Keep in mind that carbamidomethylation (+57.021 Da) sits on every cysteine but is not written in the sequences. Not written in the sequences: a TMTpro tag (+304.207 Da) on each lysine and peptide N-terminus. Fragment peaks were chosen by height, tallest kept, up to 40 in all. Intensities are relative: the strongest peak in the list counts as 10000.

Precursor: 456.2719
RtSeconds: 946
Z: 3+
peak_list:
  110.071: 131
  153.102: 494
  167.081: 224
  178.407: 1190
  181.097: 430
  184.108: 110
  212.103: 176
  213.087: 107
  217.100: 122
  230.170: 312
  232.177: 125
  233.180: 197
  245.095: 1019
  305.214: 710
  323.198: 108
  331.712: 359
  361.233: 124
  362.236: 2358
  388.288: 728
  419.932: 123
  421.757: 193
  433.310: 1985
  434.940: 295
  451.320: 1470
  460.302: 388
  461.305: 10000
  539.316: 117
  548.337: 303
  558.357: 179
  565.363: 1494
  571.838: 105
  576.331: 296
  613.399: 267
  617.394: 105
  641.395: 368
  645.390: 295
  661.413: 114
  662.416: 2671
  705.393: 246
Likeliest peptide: GVPM[Oxidation]PNK [99%]
Modified residues: oxidation on M4; Formula: C48[13C]14H105N11[15N]4O16S; Theoretical neutral mass: 1365.7936 Da; Precursor mass error: +0.2 ppm; Bond coverage: 6 of 6; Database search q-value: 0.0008; Protein match: Alpha-2-macroglobulin (A2M, Q7SIH1); Protein positions: 376-382; Species: Bos taurus; Neutral mass: 1365.794 Da; Order taken from the database: none
Interpreted peaks:
184.108: PN-CO internal
212.103: PN internal
217.100: PM[Oxidation]-CO internal
245.095: PM[Oxidation] internal
305.214: intact tag
323.198: y3-NH3++
331.712: y3++
362.236: b1+
433.310: a2+
434.940: p-CH4SO+++
451.320: y1+
461.305: b2+
548.337: y2-NH3+
558.357: b3+
565.363: y2+
641.395: b4-CH4SO+
645.390: y3-NH3+
662.416: y3+
705.393: b4+

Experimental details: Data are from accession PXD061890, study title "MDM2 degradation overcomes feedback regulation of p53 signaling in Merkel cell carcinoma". Sample source (organism): Homo sapiens. Digestion of the proteins employed trypsin. Instrument used: Orbitrap Fusion Lumos. Fragmentation used: HCD.